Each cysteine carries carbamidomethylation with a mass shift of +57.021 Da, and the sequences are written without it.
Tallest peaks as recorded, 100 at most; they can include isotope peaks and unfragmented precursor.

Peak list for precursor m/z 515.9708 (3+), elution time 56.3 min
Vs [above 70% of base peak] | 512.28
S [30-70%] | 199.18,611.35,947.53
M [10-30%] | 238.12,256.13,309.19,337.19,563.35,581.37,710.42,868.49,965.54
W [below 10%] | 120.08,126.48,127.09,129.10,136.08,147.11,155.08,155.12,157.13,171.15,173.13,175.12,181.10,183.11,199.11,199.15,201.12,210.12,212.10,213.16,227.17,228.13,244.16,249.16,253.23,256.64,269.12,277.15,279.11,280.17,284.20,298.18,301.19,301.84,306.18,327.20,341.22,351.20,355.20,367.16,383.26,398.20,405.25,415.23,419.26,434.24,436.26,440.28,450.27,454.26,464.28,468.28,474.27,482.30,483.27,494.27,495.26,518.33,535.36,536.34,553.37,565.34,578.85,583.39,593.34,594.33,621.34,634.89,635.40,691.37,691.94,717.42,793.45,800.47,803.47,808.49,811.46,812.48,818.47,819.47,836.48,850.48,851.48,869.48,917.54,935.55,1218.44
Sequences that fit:
* LLGPTVPGTVVPNGPK, probability 99%
Mods: none | Molecular formula: C71H120N18O20 | Matched intensity: 78% | Backbone bonds with an ion: 13 of 15 | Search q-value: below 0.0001 | Protein's organism: Sordaria macrospora | Precursor neutral mass: 1544.891 Da
Peak identities: [(127.09, "GP-CO internal"), (129.10, "y1-H2O"), (147.11, "y1"), (155.08, "GP internal"), (173.13, "TV-CO internal"), (181.10, "PT-H2O internal"), (183.11, "TV-H2O internal"), (199.11, "PT internal"), (199.18, "a2"), (201.12, "TV internal"), (212.10, "PN internal"), (227.17, "b2"), (238.12, "GPT-H2O internal"), (244.16, "y2"), (256.13, "GPT internal"), (256.64, "y5^2"), (269.12, "PNG internal"), (280.17, "PTV-H2O internal"), (284.20, "b3"), (298.18, "PTV internal"), (301.19, "y3"), (306.18, "y6^2"), (355.20, "GPTV internal"), (398.20, "y4-NH3"), (415.23, "y4"), (454.26, "PGTVV internal"), (464.28, "b5-H2O"), (474.27, "y10-H2O^2"), (482.30, "b5"), (483.27, "y10^2"), (495.26, "y5-NH3"), (512.28, "y5"), (553.37, "a6"), (563.35, "b6-H2O"), (581.37, "b6"), (594.33, "y6-NH3"), (611.35, "y6"), (710.42, "y7"), (717.42, "b8-H2O"), (793.45, "y8-H2O"), (808.49, "a9"), (811.46, "y8"), (818.47, "b9-H2O"), (836.48, "b9"), (850.48, "y9-H2O"), (868.49, "y9"), (917.54, "b10-H2O"), (935.55, "b10"), (947.53, "y10-H2O"), (965.54, "y10")]

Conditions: The sample originates from Sordaria macrospora. Conditions of this sample: strain: R19027 (wild type); genotype: wild type; genome: PRJNA391581; material: mycelium; time: 7 days; medium: BMM liquid medium; method: trypsin digestion, pH 8. Proteins were digested with trypsin.